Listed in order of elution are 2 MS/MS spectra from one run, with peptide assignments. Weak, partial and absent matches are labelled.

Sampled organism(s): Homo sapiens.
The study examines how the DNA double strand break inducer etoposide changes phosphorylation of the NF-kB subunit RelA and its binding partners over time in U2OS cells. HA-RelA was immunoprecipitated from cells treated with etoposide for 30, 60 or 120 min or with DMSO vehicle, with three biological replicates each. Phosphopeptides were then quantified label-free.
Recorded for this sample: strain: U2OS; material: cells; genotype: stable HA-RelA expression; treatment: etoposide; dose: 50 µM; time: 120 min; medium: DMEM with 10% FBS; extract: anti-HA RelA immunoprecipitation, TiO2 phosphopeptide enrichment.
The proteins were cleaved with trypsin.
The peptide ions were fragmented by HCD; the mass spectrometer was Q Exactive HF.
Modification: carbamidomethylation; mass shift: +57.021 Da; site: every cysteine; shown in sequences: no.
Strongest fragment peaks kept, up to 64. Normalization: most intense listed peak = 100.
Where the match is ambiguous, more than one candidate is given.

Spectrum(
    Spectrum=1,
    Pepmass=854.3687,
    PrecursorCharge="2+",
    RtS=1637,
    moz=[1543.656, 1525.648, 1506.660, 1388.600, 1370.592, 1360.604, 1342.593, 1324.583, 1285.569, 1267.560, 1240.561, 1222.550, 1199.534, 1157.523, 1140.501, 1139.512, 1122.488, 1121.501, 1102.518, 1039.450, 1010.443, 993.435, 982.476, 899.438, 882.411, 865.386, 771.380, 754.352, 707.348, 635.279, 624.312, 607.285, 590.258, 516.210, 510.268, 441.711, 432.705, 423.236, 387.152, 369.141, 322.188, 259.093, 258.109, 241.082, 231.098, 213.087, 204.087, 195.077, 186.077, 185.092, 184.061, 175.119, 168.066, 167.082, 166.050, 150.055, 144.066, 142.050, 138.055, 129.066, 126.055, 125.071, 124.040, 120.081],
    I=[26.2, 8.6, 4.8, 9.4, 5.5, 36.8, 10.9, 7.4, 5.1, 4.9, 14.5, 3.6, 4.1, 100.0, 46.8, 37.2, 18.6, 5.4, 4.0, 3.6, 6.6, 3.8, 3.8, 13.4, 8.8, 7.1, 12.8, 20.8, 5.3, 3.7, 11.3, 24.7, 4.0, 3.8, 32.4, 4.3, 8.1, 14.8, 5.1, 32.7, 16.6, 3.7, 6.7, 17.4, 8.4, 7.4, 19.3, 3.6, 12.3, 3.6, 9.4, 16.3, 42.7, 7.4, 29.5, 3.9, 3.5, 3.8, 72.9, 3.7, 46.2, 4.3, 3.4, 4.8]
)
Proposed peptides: unknown

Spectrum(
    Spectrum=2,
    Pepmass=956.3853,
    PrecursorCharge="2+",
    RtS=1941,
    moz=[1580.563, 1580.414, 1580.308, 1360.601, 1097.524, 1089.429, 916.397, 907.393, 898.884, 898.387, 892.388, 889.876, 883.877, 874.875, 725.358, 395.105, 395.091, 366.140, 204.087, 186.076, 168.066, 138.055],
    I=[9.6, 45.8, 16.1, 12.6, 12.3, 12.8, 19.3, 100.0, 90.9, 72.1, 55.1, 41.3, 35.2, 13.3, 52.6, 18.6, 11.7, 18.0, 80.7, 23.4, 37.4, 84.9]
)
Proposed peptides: no reliable match